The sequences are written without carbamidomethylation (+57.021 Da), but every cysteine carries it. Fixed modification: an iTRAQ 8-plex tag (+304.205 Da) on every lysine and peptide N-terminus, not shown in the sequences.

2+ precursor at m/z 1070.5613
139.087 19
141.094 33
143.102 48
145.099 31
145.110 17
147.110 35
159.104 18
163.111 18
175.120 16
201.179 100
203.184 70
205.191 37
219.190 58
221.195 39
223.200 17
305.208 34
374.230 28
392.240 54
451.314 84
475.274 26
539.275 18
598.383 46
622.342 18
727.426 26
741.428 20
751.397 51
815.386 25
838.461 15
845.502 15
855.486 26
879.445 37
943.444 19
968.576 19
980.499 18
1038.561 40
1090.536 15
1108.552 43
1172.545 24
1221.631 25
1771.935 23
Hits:
#1 SM(ox)FEQTQIQEFK - confident
Molecular formula: C81[13C]14H150N22[15N]2O29S; Matched intensity: 44%; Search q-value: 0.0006; Precursor neutral mass: 2139.108 Da; Peptide ends: one end was not made by the enzyme
Interpreted peaks:
y1: 451.314
b1: 392.240
y2: 598.383
b7-CH4SO: 1108.552
p-CH4SO++: 1038.561
b5-CH4SO: 879.445
whole tag: 305.208
y3: 727.426
y4: 855.486
b4: 815.386
b8-CH4SO: 1221.631
b7: 1172.545
b5: 943.444
y5: 968.576
b3-CH4SO: 622.342
b6-CH4SO: 980.499
b2: 539.275
y4-NH3: 838.461

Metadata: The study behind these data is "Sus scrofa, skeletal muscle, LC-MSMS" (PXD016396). The specimen is from Sus scrofa domesticus. Sample conditions: run type: fraction series; strain: Duroc x Landrace x Large White crossbred; material: longissimus dorsi skeletal muscle; multiplexed diets: control (1.31% lysine), lysine deficiency (0.83% lysine), lysine rescue, pooled reference; fraction: 14. Proteolytic enzyme: trypsin. Instrument: Orbitrap Fusion; fragmentation: HCD.